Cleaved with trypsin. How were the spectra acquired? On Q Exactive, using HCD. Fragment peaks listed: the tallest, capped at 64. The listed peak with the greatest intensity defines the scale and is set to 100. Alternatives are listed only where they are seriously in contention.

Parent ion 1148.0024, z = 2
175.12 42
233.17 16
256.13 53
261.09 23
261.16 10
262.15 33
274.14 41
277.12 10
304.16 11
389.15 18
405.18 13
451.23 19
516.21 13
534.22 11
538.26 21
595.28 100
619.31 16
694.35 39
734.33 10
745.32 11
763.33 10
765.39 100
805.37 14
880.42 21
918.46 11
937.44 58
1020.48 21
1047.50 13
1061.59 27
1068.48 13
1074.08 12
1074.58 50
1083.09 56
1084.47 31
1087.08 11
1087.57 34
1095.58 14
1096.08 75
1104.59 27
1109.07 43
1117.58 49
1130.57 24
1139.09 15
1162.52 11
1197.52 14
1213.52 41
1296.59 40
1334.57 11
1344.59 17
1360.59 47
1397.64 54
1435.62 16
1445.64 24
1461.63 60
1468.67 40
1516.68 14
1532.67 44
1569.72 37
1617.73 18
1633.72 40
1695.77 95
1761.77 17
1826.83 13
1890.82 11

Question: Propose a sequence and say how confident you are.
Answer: SSVMEQTATFEM(+15.99)GDAVGSFER
Est. probability: 99%
Lower-ranked matches: none

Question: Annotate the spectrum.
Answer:
y1: 175.12
y2: 304.16
y3: 451.23
y4: 538.26
y5: 595.28
y6: 694.35
y7: 765.39
y8: 880.42
y9: 937.44
y10: 1084.47
y11: 1213.52
y12: 1360.59
y13: 1461.63
y14: 1532.67
y15: 1633.72
y16: 1761.77
y17: 1890.82
b3: 274.14
b4: 405.18
b5: 534.22
b7: 763.33
y10-64: 1020.48
y12-64: 1296.59
y13-64: 1397.64
y14-64: 1468.67
y15-64: 1569.72
y17-64: 1826.83
b3-18: 256.13
b5-18: 516.21
b7-18: 745.32
ME internal: 261.09
FE internal: 277.12
MEQ internal: 389.15

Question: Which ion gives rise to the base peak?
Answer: m/z: 765.39 | Ion: y7 | Description: the last 7 residues (AVGSFER), charge 1+

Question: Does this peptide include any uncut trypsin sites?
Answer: No site was missed.

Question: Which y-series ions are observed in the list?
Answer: y1, y2, y3, y4, y5, y6, y7, y8, y9, y10, y11, y12, y13, y14, y15, y16 and y17.

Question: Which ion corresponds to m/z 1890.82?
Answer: m/z 1890.82, ion y17, the last 17 residues (EQTATFEMGDAVGSFER), charge 1+.